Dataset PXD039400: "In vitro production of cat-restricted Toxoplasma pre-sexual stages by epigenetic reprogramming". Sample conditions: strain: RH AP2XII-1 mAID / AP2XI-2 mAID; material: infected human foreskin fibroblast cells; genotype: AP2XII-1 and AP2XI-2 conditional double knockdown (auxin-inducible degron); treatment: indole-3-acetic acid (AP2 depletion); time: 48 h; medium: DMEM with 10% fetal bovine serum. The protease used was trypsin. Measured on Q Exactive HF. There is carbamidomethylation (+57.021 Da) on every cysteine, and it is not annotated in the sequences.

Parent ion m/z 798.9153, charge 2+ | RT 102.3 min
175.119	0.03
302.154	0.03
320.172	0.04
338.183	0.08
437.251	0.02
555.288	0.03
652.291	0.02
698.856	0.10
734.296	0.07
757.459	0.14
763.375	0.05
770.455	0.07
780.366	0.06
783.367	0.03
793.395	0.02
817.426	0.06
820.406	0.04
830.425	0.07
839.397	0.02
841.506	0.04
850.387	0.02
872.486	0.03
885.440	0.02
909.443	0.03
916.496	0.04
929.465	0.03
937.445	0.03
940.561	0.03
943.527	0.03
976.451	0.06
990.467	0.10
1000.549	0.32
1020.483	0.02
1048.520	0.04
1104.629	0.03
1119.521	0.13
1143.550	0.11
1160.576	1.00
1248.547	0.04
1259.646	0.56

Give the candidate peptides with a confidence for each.
LSHVCGADLNILER
P(correct): 0.99

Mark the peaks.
[(175.119, "y1+"), (757.459, "y6+"), (872.486, "y7+"), (943.527, "y8+"), (1000.549, "y9+"), (1160.576, "y10+"), (1259.646, "y11+"), (698.856, "y12++"), (338.183, "b3+"), (437.251, "b4+"), (1143.550, "y10-NH3+"), (320.172, "b3-H2O+")]

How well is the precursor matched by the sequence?
Calculated m/z: 798.9118; error: +4.4 ppm.

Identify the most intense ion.
The peak at m/z 1160.576 belongs to y10+, i.e. the last 10 residues (CGADLNILER), charge 1+.

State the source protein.
KH domain-containing protein (BN1205_061360, A0A0F7V9W8, Toxoplasma gondii), residues 136 to 149; the same sequence is also encoded elsewhere (other genes: 1).

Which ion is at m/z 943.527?
m/z 943.527 corresponds to y8+, i.e. the last 8 residues (ADLNILER), charge 1+.